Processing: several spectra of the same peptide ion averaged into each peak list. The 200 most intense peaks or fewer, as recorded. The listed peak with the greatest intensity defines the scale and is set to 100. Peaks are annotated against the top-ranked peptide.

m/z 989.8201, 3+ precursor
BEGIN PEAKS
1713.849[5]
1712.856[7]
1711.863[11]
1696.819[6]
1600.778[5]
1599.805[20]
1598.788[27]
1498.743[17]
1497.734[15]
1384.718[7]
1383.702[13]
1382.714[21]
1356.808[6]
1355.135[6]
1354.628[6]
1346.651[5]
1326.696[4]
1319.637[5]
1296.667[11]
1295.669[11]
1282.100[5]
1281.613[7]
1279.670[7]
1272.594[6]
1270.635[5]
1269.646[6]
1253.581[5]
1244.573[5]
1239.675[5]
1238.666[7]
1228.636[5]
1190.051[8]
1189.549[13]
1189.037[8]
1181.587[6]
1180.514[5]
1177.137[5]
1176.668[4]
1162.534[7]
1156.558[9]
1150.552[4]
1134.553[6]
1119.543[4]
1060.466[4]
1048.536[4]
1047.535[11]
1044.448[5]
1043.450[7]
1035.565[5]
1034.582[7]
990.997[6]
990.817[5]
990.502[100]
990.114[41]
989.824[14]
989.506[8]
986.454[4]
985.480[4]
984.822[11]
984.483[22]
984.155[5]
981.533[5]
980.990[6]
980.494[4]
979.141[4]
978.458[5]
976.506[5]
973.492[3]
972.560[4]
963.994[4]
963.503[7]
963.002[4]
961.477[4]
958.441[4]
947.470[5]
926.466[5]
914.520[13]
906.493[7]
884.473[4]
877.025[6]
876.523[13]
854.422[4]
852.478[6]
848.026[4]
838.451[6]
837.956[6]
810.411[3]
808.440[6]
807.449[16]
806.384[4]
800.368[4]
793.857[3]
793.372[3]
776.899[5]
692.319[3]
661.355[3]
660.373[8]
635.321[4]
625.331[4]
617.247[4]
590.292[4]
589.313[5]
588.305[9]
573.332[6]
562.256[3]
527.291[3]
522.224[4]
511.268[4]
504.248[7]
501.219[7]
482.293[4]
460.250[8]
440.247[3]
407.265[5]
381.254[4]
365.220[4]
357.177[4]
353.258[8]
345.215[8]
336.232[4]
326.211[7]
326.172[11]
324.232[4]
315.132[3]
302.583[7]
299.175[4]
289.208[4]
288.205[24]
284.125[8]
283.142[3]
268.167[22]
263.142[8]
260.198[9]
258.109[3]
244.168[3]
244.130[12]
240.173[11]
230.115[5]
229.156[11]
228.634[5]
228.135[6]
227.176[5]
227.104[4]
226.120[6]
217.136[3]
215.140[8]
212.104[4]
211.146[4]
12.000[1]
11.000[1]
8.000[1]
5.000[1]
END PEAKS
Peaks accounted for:
  288.21 y2
  460.25 y4
  573.33 y5
  660.37 y6
  807.45 y7
  906.49 y8
  1034.58 y9
  1181.59 y10
  1238.67 y11
  1295.67 y12
  1382.71 y13
  1497.73 y14
  1598.79 y15
  1711.86 y16
  961.48 y18^2
  793.37 b13^2
  980.99 y19-18^2
  981.53 y19-17^2
  958.44 b17-18^2
  1189.04 b21-18^2
  984.16 precursor-17^3
  989.82 precursor^3
  268.17 int GPI
  324.23 int PIL
  381.25 int GPIL
  289.21 y2 M+1
  808.44 y7 M+1
  1189.55 b21-18^2 M+1
  1190.05 b21-18^2 M+2
  1239.68 y11 M+1
  1296.67 y12 M+1
  1383.70 y13 M+1
  1384.72 y13 M+2
  1498.74 y14 M+1
  1599.81 y15 M+1
  1712.86 y16 M+1
  1713.85 y16 M+2
Top hit: HDFM(+15.99)QWKGPILTDSGGFQVFSLGDIR
Conf.: 98%
Close rivals: none
Modified residues: oxidation on M4
Calculated mass: 2966.4385 Da
Cleavages seen: 15 of 25
Protein: Queuine tRNA-ribosyltransferase (tgt, P0A847)
Residues: 77-102
Taxon: Escherichia coli

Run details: Biological source: Escherichia coli. Tandem mass spectra were obtained by HCD.